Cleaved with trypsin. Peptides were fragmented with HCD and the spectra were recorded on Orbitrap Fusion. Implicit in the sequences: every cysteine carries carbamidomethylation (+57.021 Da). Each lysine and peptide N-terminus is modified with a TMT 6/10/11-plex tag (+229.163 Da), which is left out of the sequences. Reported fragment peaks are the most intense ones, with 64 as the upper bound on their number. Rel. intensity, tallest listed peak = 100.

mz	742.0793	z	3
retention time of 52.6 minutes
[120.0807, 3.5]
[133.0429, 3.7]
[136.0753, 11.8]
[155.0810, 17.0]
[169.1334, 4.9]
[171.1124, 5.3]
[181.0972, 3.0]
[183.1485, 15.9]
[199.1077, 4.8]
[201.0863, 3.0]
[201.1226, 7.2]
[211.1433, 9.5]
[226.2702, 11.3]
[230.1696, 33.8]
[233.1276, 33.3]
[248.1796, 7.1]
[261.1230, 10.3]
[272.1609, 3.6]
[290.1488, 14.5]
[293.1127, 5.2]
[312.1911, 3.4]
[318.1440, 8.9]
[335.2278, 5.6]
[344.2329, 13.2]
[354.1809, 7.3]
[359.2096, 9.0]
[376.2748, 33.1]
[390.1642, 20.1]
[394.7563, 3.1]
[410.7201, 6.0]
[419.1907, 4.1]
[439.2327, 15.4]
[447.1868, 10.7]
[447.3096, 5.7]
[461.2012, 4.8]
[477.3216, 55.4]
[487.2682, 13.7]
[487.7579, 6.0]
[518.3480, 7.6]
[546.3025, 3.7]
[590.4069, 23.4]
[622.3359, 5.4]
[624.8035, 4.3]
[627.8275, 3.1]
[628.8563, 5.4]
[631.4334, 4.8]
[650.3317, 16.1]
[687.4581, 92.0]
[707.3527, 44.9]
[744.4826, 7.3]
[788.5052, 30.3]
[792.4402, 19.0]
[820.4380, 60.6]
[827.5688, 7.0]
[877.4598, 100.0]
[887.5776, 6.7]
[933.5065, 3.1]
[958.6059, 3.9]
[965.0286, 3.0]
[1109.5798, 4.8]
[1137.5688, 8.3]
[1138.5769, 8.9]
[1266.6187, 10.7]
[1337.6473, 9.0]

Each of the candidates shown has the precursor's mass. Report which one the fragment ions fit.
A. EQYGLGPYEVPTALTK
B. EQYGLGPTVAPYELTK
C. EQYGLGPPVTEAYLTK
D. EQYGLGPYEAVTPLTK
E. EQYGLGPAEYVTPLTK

EQYGLGPYEAVTPLTK, choice D. Ion types: b and y; matched: 13 for A, 10 for B, 10 for C, 19 for D and 16 for E.

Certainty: high, 99%
Fragment annotation:
  877.4598 b_6
  687.4581 y_4
  820.4380 b_5
  477.3216 y_2
  707.3527 b_4
  230.1696 whole tag
  233.1276 int PY-CO
  376.2748 y_1
  788.5052 y_5
  590.4069 y_3
  390.1642 int PYE
  792.4402 a_5
  155.0810 int GP
  650.3317 b_3
  183.1485 int PL-CO
  487.2682 b_2
  344.2329 y_4++
  136.0753 Y immonium
  447.1868 int GPYE
  1266.6187 b_9
  261.1230 int PY
  211.1433 int PL
  1337.6473 b_10
  359.2096 b_1
  318.1440 int GPY
  1138.5769 b_8 isotope
  1137.5688 b_8
  201.1226 int VT
  887.5776 y_6
  335.2278 y_4-H2O++
  622.3359 a_3
  171.1124 int GL
  293.1127 int YE
  1109.5798 a_8
  199.1077 int TP
  461.2012 int PYEA
  958.6059 y_7
  272.1609 int AVT
  312.1911 int TPL
  933.5065 y_15++
  394.7563 y_5++
  181.0972 int TP-H2O
  201.0863 int EA